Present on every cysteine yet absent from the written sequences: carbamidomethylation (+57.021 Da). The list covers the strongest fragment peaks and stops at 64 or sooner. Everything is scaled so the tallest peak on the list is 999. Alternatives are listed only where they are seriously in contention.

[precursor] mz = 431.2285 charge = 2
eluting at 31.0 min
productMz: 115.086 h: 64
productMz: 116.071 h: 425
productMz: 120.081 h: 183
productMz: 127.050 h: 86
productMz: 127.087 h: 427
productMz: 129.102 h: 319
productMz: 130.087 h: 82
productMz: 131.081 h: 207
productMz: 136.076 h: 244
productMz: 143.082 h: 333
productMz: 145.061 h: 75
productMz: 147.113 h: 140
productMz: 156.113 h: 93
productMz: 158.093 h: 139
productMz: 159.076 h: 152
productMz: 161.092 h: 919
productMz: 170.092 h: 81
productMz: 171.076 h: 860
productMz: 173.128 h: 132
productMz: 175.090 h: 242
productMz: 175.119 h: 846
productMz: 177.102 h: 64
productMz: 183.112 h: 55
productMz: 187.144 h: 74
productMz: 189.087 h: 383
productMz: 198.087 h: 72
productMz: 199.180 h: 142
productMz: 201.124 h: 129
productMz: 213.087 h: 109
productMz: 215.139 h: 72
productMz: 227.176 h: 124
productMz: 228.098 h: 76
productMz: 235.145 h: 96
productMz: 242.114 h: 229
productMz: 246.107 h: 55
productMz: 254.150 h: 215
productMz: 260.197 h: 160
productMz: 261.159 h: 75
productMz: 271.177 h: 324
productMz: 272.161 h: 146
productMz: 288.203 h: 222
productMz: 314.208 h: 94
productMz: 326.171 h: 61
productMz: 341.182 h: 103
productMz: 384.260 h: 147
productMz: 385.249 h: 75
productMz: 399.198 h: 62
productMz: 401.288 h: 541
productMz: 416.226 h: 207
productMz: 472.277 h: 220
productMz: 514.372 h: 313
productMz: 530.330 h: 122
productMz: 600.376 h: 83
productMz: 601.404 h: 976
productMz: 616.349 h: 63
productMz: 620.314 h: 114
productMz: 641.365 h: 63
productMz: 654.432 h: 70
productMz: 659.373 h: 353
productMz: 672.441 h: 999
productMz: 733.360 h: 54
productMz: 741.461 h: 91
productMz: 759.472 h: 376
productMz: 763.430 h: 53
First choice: AMEEILR
Confidence in the match: high
Not ruled out: AMEELLR (very low)
Leucine and isoleucine cannot be told apart here.
Elemental formula: C36H64N10O12S; Theoretical neutral mass: 860.4426 Da; Error: -0.2 ppm; Intensity explained: 21%; Measured neutral mass: 860.442 Da
Fragment assignments (top candidate): {"175.12": "y1", "401.29": "y3", "659.37": "y5", "271.18": "y2-NH3", "175.09": "a2", "288.20": "y2", "384.26": "y3-NH3", "158.09": "y1-NH3", "530.33": "y4", "641.37": "y5-H2O"}
Likely interfering peptide: TSASIILR [z=2] - b2 189.09, y4 514.37, y5 601.40, y6 672.44, y7 759.47

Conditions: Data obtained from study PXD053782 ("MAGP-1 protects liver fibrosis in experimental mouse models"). The specimen is from Mus musculus. The study asks how loss of the microfibril protein MFAP-2 affects the extracellular matrix in fibrotic mouse liver. Livers from Mfap2 knockout mice and wild-type littermates, both given carbon tetrachloride (CCl4) for 8 weeks, were decellularized, and the insoluble matrisome of the scaffolds was compared by label-free proteomics. Experimental condition: material: liver extracellular matrix scaffold; genotype: wild type (Mfap2+/+ littermate); treatment: carbon tetrachloride (CCl4) injection; time: 8 weeks of CCl4; extract: decellularized insoluble matrix, in-solution digest. Proteolytic enzyme: trypsin. Acquisition details: instrument LTQ Orbitrap Elite, fragmentation HCD.